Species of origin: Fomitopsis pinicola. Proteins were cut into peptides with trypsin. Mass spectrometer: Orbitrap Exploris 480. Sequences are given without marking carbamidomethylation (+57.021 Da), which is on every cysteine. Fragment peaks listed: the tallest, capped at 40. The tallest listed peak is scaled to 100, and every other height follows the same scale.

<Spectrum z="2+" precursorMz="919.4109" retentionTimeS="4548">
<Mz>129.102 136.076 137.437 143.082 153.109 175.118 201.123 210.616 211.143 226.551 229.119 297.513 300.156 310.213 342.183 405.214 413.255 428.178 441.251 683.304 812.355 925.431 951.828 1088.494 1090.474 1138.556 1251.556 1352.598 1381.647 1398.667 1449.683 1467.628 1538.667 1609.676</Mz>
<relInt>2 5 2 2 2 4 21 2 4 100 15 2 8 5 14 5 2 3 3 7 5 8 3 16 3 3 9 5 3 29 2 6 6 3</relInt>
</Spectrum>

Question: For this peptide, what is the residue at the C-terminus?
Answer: Arginine [R].

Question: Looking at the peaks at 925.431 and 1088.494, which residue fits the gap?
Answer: The observed gap, 163.063, agrees with the residue mass of tyrosine (Y), 163.063.

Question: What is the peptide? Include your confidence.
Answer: DIAADTYYLEYDTER (99%)

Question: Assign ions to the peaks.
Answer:
136.076: Y immonium
175.118: y1
201.123: a2
229.119: b2
300.156: b3
405.214: y3
683.304: y5
812.355: y6
925.431: y7
1088.494: y8
1251.556: y9
1352.598: y10
1467.628: y11
1538.667: y12
Looks chimeric with: MPIVPYSGATSLEGNFR (2+), giving b3 342.183, b4 441.251, y11 1138.556, y13 1398.667